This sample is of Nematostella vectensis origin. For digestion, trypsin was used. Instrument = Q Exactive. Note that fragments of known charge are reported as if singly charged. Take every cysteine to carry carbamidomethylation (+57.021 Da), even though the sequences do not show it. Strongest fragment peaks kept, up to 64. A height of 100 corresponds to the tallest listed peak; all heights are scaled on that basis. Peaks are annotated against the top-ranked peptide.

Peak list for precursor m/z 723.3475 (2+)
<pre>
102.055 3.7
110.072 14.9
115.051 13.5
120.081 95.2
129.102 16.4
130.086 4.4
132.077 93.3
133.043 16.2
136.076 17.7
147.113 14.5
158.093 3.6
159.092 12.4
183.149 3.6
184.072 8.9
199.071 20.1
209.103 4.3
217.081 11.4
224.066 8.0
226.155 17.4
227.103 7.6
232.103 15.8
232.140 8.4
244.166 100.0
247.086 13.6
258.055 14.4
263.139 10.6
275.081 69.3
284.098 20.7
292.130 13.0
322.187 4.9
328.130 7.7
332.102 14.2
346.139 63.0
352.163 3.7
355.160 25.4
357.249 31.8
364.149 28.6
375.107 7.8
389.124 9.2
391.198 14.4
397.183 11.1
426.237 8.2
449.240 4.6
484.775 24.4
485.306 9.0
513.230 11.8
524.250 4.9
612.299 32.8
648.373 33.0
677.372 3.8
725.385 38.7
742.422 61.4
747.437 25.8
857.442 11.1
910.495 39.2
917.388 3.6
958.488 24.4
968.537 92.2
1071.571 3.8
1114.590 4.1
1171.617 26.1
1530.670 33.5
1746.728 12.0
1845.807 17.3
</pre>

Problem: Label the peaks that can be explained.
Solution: 147.113 is y1+, 244.166 is y2+, 357.249 is y3+, 485.306 is y4+, 648.373 is y5+, 747.437 is y6+, 910.495 is y7+, 1114.590 is y9+, 1171.617 is y10+, 275.081 is b2+, 332.102 is b3+, 389.124 is b4+, 129.102 is y1-H2O+, 130.086 is y1-NH3+, 226.155 is y2-H2O+, 258.055 is b2-NH3+, 247.086 is a2+, 391.198 is int(VYQ), 120.081 is Imm-F, 133.043 is Imm-C(cam), 136.076 is Imm-Y

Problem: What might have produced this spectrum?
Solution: NCGGFYVYQLPK [confident, 99%]

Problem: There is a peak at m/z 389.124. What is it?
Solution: The peak at m/z 389.124 is assigned to b4+, which represents the first 4 residues (NCGG), charge 1+.

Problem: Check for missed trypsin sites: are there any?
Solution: None were missed.